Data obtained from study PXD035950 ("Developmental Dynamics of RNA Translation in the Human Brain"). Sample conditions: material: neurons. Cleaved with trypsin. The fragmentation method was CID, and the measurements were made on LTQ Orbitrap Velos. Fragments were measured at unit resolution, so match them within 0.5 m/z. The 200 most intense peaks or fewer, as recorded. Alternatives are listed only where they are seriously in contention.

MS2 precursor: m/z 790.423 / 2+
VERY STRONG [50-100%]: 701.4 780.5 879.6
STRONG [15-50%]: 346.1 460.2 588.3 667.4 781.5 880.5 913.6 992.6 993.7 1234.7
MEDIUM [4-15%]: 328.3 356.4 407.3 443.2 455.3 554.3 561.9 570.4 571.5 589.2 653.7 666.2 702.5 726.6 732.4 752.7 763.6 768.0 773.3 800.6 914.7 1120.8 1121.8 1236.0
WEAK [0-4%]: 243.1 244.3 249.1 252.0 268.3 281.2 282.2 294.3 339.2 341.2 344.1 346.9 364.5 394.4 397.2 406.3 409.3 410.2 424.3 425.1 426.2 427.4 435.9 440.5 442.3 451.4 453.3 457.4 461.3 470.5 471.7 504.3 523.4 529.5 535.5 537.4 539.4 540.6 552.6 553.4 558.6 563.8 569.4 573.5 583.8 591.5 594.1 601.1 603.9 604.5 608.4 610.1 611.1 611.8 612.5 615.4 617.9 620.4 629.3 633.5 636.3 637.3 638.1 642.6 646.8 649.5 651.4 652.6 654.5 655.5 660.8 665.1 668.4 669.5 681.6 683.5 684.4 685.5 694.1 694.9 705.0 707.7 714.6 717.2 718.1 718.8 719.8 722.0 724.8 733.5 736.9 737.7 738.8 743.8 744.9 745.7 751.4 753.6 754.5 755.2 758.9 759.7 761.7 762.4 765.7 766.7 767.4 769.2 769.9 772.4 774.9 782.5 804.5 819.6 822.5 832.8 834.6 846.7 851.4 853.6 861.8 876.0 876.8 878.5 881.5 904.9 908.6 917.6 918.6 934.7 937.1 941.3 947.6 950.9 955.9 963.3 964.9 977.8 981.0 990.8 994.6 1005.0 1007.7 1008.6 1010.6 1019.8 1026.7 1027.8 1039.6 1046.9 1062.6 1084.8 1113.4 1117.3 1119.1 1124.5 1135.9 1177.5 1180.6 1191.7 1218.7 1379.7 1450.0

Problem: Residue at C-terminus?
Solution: Glutamate [E].

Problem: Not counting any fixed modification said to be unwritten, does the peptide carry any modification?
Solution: No.

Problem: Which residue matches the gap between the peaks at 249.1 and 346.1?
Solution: The gap equals 97.0 and corresponds to proline (P), which has a residue mass of 97.1.

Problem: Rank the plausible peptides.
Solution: KDYFLIVIQNPTE
Certainty: 0.99

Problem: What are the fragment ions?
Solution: b6 = 780.5; b7 = 879.6; y6 = 701.4; b8 = 992.6; b5 = 667.4; y5 = 588.3; y3 = 346.1; b7 isotope = 880.5; b10 = 1234.7; y4 = 460.2; b8 isotope = 993.7; y8 = 913.6; y6 isotope = 702.5; y8 isotope = 914.7; b9 = 1120.8; y5-H2O = 570.4; b4 = 554.3; y3-H2O = 328.3; b3 = 407.3; y5 isotope = 589.2; y4-NH3 = 443.2; b5 isotope = 668.4; y4 isotope = 461.3; y9 = 1026.7; y4-H2O = 442.3; y2 = 249.1; y9 isotope = 1027.8

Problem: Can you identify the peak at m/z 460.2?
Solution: What appears at m/z 460.2 is y4, namely the last 4 residues (NPTE), charge 1+.

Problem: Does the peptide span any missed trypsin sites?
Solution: 1, after K1.

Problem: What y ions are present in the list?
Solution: y2, y3, y4, y5, y6, y8 and y9.